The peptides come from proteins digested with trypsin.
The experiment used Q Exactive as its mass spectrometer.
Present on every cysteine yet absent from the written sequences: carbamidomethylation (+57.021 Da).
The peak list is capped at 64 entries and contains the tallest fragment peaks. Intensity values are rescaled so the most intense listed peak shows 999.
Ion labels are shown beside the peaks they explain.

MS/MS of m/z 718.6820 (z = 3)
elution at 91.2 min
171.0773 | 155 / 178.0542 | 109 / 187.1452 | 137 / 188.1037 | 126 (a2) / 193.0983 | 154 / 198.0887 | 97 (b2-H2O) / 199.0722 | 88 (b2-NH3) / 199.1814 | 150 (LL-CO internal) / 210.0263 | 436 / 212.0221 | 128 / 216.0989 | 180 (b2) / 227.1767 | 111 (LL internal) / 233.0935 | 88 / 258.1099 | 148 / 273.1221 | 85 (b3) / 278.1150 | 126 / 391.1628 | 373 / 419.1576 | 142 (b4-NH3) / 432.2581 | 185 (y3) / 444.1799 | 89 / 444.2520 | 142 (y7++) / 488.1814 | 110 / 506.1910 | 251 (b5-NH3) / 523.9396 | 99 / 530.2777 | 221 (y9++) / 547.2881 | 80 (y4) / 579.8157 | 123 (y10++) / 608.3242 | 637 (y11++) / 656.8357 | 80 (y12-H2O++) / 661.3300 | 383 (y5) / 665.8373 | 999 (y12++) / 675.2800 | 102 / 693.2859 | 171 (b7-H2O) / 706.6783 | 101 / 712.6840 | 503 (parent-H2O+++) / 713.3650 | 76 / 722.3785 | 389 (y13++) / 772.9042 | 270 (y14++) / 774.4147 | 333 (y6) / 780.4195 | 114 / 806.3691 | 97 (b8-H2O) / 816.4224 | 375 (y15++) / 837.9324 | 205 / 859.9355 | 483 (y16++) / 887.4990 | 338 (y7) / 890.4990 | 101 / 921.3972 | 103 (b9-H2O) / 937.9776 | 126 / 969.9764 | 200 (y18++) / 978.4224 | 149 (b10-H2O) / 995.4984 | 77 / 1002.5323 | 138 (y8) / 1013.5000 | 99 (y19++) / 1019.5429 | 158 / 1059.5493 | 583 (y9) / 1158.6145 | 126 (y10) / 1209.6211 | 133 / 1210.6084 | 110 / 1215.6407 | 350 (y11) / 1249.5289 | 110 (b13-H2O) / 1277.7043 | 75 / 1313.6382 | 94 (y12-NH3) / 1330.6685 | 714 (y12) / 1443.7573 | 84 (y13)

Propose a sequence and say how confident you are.
1) QSGYSSTIN[+0.9840]GVGDLLNDREK [0.99]

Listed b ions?
b2 and b3.

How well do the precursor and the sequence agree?
The calculated m/z equals 718.6818; accordingly, the error equals +0.2 ppm.

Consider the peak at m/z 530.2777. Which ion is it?
The ion observed at m/z 530.2777 is y9++. It represents the last 9 residues (GDLLNDREK), charge 2+.

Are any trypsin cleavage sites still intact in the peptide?
After R18; 1 in total.